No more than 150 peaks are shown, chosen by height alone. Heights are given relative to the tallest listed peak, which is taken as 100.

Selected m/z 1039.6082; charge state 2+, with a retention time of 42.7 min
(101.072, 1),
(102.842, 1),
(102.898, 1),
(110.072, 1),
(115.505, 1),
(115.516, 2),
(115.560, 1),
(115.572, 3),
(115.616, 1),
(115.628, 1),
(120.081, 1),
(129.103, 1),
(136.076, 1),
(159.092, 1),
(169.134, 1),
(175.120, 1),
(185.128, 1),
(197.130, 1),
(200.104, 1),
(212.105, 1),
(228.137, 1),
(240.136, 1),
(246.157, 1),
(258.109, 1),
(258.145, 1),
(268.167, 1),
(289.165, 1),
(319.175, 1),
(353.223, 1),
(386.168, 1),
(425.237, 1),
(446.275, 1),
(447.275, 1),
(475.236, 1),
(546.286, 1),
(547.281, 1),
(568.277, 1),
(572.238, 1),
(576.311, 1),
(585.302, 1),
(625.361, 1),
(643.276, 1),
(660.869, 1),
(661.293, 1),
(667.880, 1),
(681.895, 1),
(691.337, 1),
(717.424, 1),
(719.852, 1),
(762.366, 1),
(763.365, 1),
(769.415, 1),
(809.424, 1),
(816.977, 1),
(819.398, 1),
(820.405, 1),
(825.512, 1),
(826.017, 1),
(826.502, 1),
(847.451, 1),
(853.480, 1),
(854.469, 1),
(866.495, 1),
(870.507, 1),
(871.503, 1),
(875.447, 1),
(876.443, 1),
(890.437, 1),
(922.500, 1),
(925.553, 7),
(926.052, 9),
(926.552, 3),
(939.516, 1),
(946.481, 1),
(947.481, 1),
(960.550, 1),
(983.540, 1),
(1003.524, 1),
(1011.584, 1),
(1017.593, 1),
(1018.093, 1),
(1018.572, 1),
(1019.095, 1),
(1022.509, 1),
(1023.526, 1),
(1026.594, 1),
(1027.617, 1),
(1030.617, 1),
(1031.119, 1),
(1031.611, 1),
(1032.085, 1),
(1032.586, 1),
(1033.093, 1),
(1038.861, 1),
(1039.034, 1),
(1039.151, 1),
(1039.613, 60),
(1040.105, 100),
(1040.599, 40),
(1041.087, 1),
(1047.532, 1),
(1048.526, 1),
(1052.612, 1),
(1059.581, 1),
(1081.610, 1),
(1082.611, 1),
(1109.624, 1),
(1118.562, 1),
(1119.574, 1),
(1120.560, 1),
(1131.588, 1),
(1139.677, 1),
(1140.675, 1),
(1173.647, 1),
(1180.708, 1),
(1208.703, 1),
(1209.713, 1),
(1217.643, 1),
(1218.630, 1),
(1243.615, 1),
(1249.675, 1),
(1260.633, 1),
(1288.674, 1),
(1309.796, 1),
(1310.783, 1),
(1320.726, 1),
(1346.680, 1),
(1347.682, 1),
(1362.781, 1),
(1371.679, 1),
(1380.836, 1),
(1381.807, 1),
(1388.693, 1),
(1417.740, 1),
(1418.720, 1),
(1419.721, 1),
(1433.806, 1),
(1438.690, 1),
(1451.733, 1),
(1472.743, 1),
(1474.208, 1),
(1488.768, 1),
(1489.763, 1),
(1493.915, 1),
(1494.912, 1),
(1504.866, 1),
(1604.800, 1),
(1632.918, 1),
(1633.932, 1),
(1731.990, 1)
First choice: IDAERLAGLLGVPVVETVAR
ID confidence: firm
Chemical formula: C92H160N26O28
Share of listed intensity explained: 12%
Bonds covered: 12 of 19
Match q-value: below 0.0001
Precursor neutral mass: 2077.202 Da
Explained peaks: y1 +R 175.120, y2 +A 246.157, y4 +TV 446.275, y8 870.507, y10 +GV 1026.594, y11 +L 1139.677, y13 +GL 1309.796, y14 +A 1380.836, y15 +L 1493.915, y16++ +R 825.512, y18++ +AE 925.553, b5 585.302, b7 +LA 769.415, b9 +GL 939.516, b10 +L 1052.612, b11 +G 1109.624, b12 +V 1208.703, b16 1632.918, b16++ 816.977, y8-NH3 853.480, b5-NH3 568.277, b8-NH3 809.424, b9-NH3 922.500, a12 1180.708, p-H2O++ 1030.617, PVVETV internal 625.361, y4 isotope 447.275, y16++ isotope 826.017, y8 isotope 871.503, y18++ isotope 926.052, y18++ 2nd isotope 926.552, p-H2O++ isotope 1031.119, y11 isotope 1140.675, b12 isotope 1209.713, y15 isotope 1494.912, b16 isotope 1633.932

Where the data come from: The study's record names Nitratidesulfovibrio vulgaris str. Hildenborough and Methanococcus maripaludis S2. Sample conditions: material: whole cells; medium: CCMA medium, anaerobic, 37 °C; time: stationary phase. The proteins were cleaved with trypsin. Instrument: Orbitrap Exploris 480, HCD.